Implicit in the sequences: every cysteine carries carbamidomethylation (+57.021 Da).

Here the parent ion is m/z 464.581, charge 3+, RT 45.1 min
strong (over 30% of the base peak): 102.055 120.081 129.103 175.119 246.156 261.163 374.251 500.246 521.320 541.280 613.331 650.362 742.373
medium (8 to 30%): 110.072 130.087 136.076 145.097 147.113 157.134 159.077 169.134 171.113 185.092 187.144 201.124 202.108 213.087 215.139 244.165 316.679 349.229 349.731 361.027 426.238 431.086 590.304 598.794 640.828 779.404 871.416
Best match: DRLDLEEFKAR [99%]
Modifications: none
Chemical formula: C60H98N18O20
Backbone bonds with an ion: 8 of 10
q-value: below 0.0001
Observed mass: 1390.721 Da
Order taken from the database: R2-D4
Peak annotations: 120.08 [Imm-F], 500.25 [b4], 102.06 [Imm-E], 521.32 [y4], 613.33 [b5], 374.25 [y3], 175.12 [y1], 246.16 [y2], 742.37 [b6], 261.16 [y4(2+)], 650.36 [y5], 316.68 [y5-H2O(2+)], 871.42 [b7], 426.24 [y10(3+)], 779.40 [y6]

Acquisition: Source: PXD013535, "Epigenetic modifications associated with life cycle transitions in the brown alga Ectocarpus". Species of origin: Ectocarpus siliculosus. Recorded for this sample: strain: Ec32; material: histones from isolated nuclei; extract: acid-extracted histones, SDS-PAGE gel band, protease digest. Protease for the digest: trypsin. Instrument: Q Exactive HF-X; fragmentation: HCD.